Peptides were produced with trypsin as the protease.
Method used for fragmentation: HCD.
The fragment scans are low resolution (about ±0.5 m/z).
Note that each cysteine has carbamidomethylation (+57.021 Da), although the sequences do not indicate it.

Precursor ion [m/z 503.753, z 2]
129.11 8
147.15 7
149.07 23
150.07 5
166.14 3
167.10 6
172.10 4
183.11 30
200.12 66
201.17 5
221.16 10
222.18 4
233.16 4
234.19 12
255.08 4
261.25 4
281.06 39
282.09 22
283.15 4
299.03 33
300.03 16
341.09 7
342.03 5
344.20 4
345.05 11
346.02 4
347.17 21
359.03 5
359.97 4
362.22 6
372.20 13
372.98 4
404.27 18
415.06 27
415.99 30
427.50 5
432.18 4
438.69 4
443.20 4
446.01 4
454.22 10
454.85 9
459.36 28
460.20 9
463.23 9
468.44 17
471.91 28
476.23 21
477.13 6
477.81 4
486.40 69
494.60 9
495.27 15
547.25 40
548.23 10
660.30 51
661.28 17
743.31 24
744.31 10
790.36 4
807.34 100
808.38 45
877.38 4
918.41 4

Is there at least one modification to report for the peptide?
Yes. Modification entry: oxidation on M3.

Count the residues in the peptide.
It has 9 residues.

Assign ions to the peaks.
y1 147.15, y2 234.19, y3 362.22, y4 476.23, y5 547.25, y6 660.30, y7 807.34, y7++ 404.27, y8++ 468.44, b2 200.12, b3 347.17, y1-H2O 129.11, y3-H2O 344.20, y7-NH3 790.36, y8-NH3 918.41, b2-NH3 183.11, b4-NH3 443.20, a2 172.10, a4 432.18, precursor-H2O++ 494.60, y4 isotope 477.13, y5 isotope 548.23, y6 isotope 661.28, y7 isotope 808.38

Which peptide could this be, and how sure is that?
AQM[+15.9949]LANQSK
Confidence: very strong

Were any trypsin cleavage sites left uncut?
It has none.